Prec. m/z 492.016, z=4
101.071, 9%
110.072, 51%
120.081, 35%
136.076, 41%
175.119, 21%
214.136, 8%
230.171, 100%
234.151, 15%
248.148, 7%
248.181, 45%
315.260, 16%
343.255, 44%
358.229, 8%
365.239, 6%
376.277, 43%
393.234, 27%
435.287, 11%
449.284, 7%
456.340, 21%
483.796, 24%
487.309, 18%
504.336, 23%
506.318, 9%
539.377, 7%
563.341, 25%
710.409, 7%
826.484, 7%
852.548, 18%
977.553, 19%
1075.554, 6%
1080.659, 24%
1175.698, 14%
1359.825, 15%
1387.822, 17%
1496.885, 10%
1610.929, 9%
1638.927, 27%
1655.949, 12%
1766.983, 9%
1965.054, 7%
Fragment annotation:
120.081 imm F
136.076 imm Y
175.119 y1
230.171 cleaved tag
315.260 a1
343.255 b1
506.318 b2
563.341 b3
710.409 b4
977.553 y5
1075.554 y6-NH3
1965.054 p
ID: [TMT6plex]-IYGFYDEC[Carbamidomethyl]K[TMT6plex]RR
Est. probability: 0.99
PTMs: a TMT 6/10/11-plex tag on the N-terminus, carbamidomethylation on C8 and a TMT 6/10/11-plex tag on K9
Explained intensity: 40%
Bonds covered: 6 of 10
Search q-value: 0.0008
Residues the ladder does not order: Y5-D6, E7-R10

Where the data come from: This one is from Homo sapiens. Sample conditions: strain: iPSC line with NKX2-1 GFP and SFTPC tdTomato reporters; material: iPSC-derived alveolar epithelial type 2 cells; genotype: doxycycline-inducible KRAS G12D in AAVS1; extract: whole proteome; tmt mix: doxycycline vs vehicle. The proteins had been digested by trypsin. The instrument was Q Exactive HF-X. Note that fragments of known charge are reported as if singly charged.